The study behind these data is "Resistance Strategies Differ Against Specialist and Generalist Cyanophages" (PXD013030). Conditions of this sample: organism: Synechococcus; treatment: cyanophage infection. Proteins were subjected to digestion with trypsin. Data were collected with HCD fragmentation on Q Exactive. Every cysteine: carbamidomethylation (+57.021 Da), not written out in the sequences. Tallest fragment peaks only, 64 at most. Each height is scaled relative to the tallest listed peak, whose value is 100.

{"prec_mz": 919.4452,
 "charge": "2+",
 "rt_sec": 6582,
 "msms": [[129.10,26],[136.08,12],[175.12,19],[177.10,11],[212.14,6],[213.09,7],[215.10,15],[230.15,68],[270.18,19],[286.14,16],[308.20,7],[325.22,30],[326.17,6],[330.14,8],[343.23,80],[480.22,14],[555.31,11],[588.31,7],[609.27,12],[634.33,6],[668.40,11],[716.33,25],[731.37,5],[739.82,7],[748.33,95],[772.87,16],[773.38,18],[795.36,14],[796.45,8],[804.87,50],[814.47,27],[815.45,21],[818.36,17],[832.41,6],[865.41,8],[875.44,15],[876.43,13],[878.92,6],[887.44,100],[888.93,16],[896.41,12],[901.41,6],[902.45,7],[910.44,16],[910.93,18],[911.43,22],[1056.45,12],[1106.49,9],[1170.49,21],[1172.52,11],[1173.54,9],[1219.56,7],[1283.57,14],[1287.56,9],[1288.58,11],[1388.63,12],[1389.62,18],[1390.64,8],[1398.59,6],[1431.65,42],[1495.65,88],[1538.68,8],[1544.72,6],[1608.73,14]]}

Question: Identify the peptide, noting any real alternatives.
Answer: TKLPDLNCTSVESAM[Oxidation]R, confident, 99%

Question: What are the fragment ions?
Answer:
- y1, 175.12
- b2-H2O, 212.14
- int(PD), 213.09
- b2, 230.15
- b3-H2O, 325.22
- int(LPD), 326.17
- b3, 343.23
- y4, 480.22
- b5, 555.31
- y5, 609.27
- b6, 668.40
- y13-CH4SO^2+, 716.33
- y7-CH4SO, 731.37
- y13-NH3^2+, 739.82
- y13^2+, 748.33
- y14-CH4SO^2+, 772.87
- y14-CH4SO^2+ isotope, 773.38
- y7, 795.36
- y14^2+, 804.87
- y8-CH4SO, 832.41
- parent-CH4SO^2+, 887.44
- y8, 896.41
- parent-H2O^2+, 910.44
- parent-NH3^2+, 910.93
- parent-NH3^2+ isotope, 911.43
- y9, 1056.45
- y10-CH4SO, 1106.49
- y10, 1170.49
- y11, 1283.57
- y12, 1398.59
- y13-CH4SO, 1431.65
- y13, 1495.65
- y14, 1608.73